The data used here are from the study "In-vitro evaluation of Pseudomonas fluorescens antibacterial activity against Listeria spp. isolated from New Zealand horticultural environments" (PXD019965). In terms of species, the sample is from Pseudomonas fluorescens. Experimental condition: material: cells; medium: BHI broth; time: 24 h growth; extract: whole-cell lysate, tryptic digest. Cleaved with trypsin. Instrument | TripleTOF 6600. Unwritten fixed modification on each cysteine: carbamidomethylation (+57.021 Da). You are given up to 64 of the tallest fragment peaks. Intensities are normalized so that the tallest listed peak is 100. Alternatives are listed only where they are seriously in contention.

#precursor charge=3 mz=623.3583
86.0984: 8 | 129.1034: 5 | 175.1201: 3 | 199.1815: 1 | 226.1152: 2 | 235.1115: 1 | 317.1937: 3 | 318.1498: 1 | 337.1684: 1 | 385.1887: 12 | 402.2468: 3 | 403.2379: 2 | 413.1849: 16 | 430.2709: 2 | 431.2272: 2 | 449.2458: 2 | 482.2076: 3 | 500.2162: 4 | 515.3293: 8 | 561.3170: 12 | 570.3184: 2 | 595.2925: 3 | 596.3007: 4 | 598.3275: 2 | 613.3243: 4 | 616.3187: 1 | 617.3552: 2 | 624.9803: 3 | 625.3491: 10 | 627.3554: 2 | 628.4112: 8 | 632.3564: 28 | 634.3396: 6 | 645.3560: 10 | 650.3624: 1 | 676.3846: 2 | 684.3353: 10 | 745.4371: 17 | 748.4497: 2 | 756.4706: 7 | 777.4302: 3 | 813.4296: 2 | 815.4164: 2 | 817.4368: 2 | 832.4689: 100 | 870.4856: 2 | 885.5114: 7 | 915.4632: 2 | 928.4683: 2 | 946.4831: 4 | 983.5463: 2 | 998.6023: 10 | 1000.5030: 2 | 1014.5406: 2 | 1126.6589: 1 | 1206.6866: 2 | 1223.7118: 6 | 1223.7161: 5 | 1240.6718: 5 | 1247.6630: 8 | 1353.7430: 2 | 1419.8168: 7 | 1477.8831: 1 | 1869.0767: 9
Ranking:
- YATLPVPQLEQLLVQR (very high)
Elemental formula: C86H142N22O24; Error: -2.0 ppm; Matched intensity: 26%; Bond coverage: 11 of 15; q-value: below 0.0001; Order not shown by the fragments: Y1-A2, T3-L4, P5-V6, V14-Q15
Ion assignments:
- 175.12: y1
- 402.25: y3
- 515.33: y4
- 628.41: y5
- 756.47: y6
- 885.51: y7
- 998.60: y8
- 1126.66: y9
- 1223.71: y10
- 1419.82: y12
- 235.11: b2
- 449.25: b4
- 645.36: b6
- 870.49: b8
- 983.55: b9
- 1240.67: b11
- 1353.74: b12
- 1206.69: y10-NH3
- 318.15: b3-H2O
- 431.23: b4-H2O
- 627.36: b6-H2O
- 617.36: parent-H2O+++
- 596.30: PQLEQ internal
- 86.10: imm L/I